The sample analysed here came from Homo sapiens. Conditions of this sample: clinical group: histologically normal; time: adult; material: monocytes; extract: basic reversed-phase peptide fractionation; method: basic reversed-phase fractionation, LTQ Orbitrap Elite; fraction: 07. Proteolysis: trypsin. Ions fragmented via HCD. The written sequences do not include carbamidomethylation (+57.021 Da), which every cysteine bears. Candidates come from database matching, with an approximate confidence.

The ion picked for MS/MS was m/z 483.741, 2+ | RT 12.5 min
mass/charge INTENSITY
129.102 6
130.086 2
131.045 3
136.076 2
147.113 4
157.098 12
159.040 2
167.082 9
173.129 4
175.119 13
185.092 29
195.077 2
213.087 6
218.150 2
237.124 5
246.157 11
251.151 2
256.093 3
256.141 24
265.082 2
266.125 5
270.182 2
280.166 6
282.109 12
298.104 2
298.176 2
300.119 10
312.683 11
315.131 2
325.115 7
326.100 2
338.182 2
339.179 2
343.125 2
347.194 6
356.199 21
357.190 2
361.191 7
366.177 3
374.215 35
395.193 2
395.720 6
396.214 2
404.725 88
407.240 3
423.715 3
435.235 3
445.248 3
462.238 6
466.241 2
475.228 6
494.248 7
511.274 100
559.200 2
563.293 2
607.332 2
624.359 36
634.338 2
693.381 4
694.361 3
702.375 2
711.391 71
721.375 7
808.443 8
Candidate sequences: {"(carb)-DPSIHQAR": "99%"}
Chemical formula: C39H63N15O14
Theoretical neutral mass: 965.4679 Da
Bond coverage: 7 of 7
Protein: Tetratricopeptide repeat protein 1 (TTC1, Q99614)
Observed mass: 965.467 Da
Order not shown by the fragments: none
Peak annotations: y1 +R (175.12), y2 +A (246.16), y3 +Q (374.22), y4 +H (511.27), y4^2 (256.14), y5 +I (624.36), y5^2 (312.68), y6 +S (711.39), y6^2 (356.20), y7 +P (808.44), y7^2 (404.73), b1 +(carb)-D (159.04), b2 +P (256.09), b3 +S (343.13), y3-NH3 (357.19), y4-NH3 (494.25), y5-NH3 (607.33), y6-H2O (693.38), y6-NH3 (694.36), y6-H2O^2 (347.19), y7-H2O^2 (395.72), y7-NH3^2 (396.21), b3-H2O (325.12), a1 (131.05), a3 (315.13), p-NH3^2 (475.23), int(PS-CO) (157.10), int(PS-H2O) (167.08), int(PS) (185.09), int(IH) (251.15), int(HQ) (266.13), int(PSI-H2O) (280.17), int(PSI) (298.18), int(SIH) (338.18), int(PSIH) (435.24), int(SIHQ) (466.24), int(PSIHQ) (563.29)